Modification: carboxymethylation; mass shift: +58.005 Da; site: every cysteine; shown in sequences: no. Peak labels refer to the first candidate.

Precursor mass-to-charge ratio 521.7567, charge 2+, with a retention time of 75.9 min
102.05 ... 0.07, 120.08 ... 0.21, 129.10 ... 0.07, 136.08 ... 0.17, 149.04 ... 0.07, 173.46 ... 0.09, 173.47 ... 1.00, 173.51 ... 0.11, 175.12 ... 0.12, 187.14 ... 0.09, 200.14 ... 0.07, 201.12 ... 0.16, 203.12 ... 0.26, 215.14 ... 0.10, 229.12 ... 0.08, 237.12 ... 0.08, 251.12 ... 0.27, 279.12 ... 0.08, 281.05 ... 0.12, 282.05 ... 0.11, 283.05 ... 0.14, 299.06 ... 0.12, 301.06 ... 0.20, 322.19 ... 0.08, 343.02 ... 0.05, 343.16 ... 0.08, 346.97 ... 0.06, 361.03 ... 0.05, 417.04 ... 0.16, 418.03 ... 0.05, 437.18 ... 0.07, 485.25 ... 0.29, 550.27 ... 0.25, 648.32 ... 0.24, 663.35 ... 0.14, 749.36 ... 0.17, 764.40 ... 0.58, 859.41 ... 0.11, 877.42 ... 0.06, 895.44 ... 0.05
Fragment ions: y1+ at 175.12, y3+ at 437.18, y4+ at 550.27, y5+ at 663.35, y6+ at 764.40, y7+ at 895.44, b2+ at 279.12, y7-H2O+ at 877.42, a2+ at 251.12, immonium F at 120.08
Leading candidate: FMTILCTR (prob. 99%)
PTMs: only the fixed ones | Molecular formula: C45H75N11O13S2 | Monoisotopic mass: 1041.4987 Da | Intensity explained: 29% | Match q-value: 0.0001 | Precursor neutral mass: 1041.499 Da | Order not fixed by the main ion series: C6-T7

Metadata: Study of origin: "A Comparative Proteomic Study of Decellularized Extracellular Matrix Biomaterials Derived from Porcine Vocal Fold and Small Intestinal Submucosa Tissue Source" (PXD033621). Source organism: Sus scrofa. Sample conditions: material: vocal fold; treatment: decellularized. The peptides come from proteins digested with trypsin. Note that the instrument was Orbitrap Fusion.